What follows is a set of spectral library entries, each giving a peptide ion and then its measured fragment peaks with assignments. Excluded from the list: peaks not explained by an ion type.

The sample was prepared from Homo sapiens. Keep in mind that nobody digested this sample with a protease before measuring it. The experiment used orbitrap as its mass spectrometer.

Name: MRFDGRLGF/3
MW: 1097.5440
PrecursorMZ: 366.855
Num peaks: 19
86.097 39 imm. L/I
104.054 20 imm. M
112.088 2 imm. R-NH3
120.081 100 imm. F
166.087 23 y1
214.131 3 int GR
223.108 5 y2
271.122 9 b2-NH3
288.149 7 b2
419.204 2 int RFD
475.746 2 y8-NH3++
549.316 21 y5
550.244 3 b4
664.344 4 y6
763.368 64 b6
905.479 18 a8
915.464 4 b8-H2O
933.475 54 b8
967.512 58 y8
Confidence in the match: secure

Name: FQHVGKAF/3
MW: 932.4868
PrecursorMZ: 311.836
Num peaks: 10
72.081 12 imm. V
110.072 23 imm. H
120.081 100 imm. F
166.086 13 y1
329.687 5 y6++
384.711 11 b7++
393.715 4 y7++
422.239 9 y4
521.307 4 y5
769.397 26 y7-NH3
Confidence in the match: secure

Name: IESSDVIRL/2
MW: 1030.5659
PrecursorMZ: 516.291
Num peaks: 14
72.081 10 imm. V
86.097 86 imm. L/I
132.102 11 y1
215.139 44 a2
243.134 30 b2
330.165 6 b3
401.286 4 y3
500.356 8 y4
615.381 9 y5
702.417 9 y6
771.438 6 y7-H2O
789.445 100 y7
900.482 7 b8
918.488 27 y8
Confidence in the match: secure

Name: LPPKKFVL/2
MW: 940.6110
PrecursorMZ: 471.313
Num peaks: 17
70.066 38 imm. P
72.081 39 imm. V
84.081 4 imm. K-NH3
86.097 78 imm. L/I
120.081 7 imm. F
132.102 38 y1
183.149 27 a2
211.144 15 b2
226.155 3 int PK
231.170 6 y2
501.317 4 int PKKF
600.387 17 int PKKFV
697.440 19 int PPKKFV
731.481 49 y6
810.522 4 b7
828.531 100 y7
941.618 24 prec
Confidence in the match: probable

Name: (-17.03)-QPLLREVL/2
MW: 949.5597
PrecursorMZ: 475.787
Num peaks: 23
70.066 6 imm. P
72.081 46 imm. V
86.097 100 imm. L/I
102.055 11 imm. E
132.102 61 y1
181.097 10 a2
209.092 21 b2
231.171 5 y2
286.150 15 int RE
294.181 17 a3
399.235 8 int LRE
407.265 10 a4
435.259 5 b4
512.318 6 int LLRE
516.313 34 y4
591.359 31 b5
611.387 7 y5-H2O
629.399 24 y5
692.408 13 a6
720.402 75 b6
742.483 16 y6
791.478 29 a7
819.471 29 b7
Confidence in the match: secure

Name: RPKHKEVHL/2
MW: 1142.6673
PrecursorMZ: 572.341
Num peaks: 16
84.081 3 imm. K-NH3
86.097 1 imm. L/I
110.072 3 imm. H
237.135 1 b2-NH3
251.150 1 y2-H2O
254.161 1 b2
269.161 8 y2
368.229 2 y3
647.410 1 b5
776.453 6 b6
847.527 3 a7
875.522 9 b7
984.585 10 a8
994.568 3 b8-H2O
1012.579 41 b8
1143.671 100 prec
Confidence in the match: secure